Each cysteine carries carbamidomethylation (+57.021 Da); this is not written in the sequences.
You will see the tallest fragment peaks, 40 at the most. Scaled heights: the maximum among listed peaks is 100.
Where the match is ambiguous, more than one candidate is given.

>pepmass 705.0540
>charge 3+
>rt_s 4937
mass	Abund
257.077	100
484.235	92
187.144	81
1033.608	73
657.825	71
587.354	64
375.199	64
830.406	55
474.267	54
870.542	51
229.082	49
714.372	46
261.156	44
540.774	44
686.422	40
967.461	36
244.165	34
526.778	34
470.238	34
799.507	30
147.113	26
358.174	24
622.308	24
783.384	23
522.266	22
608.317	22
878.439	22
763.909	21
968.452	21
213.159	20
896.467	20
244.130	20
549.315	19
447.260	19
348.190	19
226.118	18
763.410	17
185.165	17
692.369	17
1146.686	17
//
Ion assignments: 147.113: y1 +K, 261.156: y2 +N, 375.199: y3 +N, 474.267: y4 +V, 587.354: y5 +L, 686.422: y6 +V, 799.507: y7 +L, 870.542: y8 +A, 1033.608: y9 +Y, 1146.686: y10 +L, 257.077: b2 +[Delta:H(2)C(2)]-DD, 830.406: b7, 967.461: b8 +H, 484.235: b8++, 540.774: b9++ +L, 622.308: b10++ +Y, 657.825: b11++ +A, 714.372: b12++ +L, 763.909: b13++ +V, 244.130: y2-NH3, 358.174: y3-NH3, 229.082: a2, 185.165: int(LV-CO), 213.159: int(LV), 348.190: int(LYA), 447.260: int(YALV)
Peptide call: [Delta:H(2)C(2)]-DDFKGLQHLYALVLVNNK (80%)
Measured neutral mass: 2112.140 Da

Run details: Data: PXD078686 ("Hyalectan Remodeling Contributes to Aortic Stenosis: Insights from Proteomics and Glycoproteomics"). Sample source (organism): Homo sapiens. The sample: material: aortic valve leaflet; extract: 4 M guanidine hydrochloride extract (core matrisome), deglycosylated. Proteins were digested with trypsin. Fragmentation: HCD; instrument: Q Exactive HF.